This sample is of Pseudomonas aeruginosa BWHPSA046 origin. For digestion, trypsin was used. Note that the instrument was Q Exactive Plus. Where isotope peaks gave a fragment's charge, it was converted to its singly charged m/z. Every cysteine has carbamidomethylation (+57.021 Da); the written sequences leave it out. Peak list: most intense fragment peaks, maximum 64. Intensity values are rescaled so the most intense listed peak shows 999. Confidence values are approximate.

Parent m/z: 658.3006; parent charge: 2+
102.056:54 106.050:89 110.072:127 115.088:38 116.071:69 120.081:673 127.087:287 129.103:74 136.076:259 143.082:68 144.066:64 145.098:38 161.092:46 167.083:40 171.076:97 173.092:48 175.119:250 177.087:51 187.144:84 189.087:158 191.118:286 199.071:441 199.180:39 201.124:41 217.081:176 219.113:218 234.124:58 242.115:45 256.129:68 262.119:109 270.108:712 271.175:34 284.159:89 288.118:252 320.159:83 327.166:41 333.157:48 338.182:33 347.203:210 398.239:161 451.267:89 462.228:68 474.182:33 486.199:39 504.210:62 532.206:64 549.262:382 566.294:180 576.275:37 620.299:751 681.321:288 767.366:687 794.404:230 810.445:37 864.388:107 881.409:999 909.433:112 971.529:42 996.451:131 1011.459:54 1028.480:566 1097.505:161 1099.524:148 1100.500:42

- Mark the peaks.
    175.119 y1+
  347.203 y3+
  462.228 y4+
  549.262 y5+
  620.299 y6+
  767.366 y7+
  881.409 y8+
  1028.480 y9+
  1099.524 y10+
  217.081 b2+
  288.118 b3+
  864.388 y8-NH3+
  1011.459 y9-NH3+
  199.071 b2-H2O+
  270.108 b3-H2O+
  532.206 b5-NH3+
  189.087 a2+
  145.098 int. TA-CO
  173.092 int. TA
  191.118 int. AF-CO
  219.113 int. AF
  234.124 int. FN-CO
  262.119 int. FN
  320.159 int. TAF
  333.157 int. AFN
  120.081 immonium F

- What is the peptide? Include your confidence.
  DTAFNFASDATR (99%)

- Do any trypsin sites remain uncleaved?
  None.